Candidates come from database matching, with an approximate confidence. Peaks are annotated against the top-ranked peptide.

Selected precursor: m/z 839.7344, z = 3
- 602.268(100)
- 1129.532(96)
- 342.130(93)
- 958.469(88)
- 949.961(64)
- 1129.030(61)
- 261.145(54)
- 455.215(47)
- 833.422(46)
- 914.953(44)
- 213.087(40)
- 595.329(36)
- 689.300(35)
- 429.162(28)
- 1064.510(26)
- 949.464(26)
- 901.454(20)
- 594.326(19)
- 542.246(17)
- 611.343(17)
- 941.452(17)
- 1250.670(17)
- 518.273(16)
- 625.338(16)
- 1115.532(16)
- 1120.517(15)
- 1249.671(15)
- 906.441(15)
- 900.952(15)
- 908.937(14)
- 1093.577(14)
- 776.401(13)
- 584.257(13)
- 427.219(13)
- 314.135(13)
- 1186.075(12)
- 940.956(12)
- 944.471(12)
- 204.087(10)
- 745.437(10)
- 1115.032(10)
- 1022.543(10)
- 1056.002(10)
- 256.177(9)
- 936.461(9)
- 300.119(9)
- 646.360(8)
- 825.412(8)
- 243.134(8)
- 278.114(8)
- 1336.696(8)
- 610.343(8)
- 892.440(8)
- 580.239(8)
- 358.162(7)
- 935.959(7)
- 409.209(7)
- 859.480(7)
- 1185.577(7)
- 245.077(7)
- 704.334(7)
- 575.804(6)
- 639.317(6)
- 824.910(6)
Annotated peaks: 602.268 [y5], 1129.532 [b20++ M+1], 342.130 [int(PDE)], 958.469 [b17++], 949.961 [b17-NH3++], 1129.030 [b20++], 261.145 [y2], 455.215 [int(PDEL)], 833.422 [b15++], 914.953 [b16++], 213.087 [int(PD)], 689.300 [y6], 429.162 [int(SPDE)], 1064.510 [b19++], 949.464 [b17-H2O++], 1250.670 [b11 M+1], 518.273 [b4], 625.338 [b11++], 1120.517 [b20-NH3++], 1249.671 [b11], 906.441 [b16-NH3++], 1093.577 [b9], 776.401 [b14++], 584.257 [y5-H2O], 1186.075 [b21++ M+1], 745.437 [b6], 1022.543 [b8], 1056.002 [b19-NH3++], 256.177 [b2], 300.119 [int(SPD)], 825.412 [b15-NH3++ M+1], 243.134 [y2-H2O], 278.114 [int(NY)], 1336.696 [b12], 358.162 [int(DEL)], 859.480 [b7], 1185.577 [b21++], 245.077 [int(DE)], 575.804 [b10++], 824.910 [b15-NH3++]
Best hit: VRFDKVNYAGVSTNNYSPDELE
Reliability: 0.99
Molecular formula: C110H165N29O39
Error: -0.2 ppm
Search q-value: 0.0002
Measured neutral mass: 2516.181 Da
Residues the ladder does not order: V1-R2, F3-D4, K5-V6, T13-N14, P18-D19

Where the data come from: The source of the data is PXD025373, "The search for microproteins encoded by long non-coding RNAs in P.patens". The specimen is from Physcomitrium patens. Conditions of this sample: material: gametophore; extract: endogenous peptides. Note that the peptides were measured with no protease digestion. Fragment spectra were generated by HCD and measured on Q Exactive HF.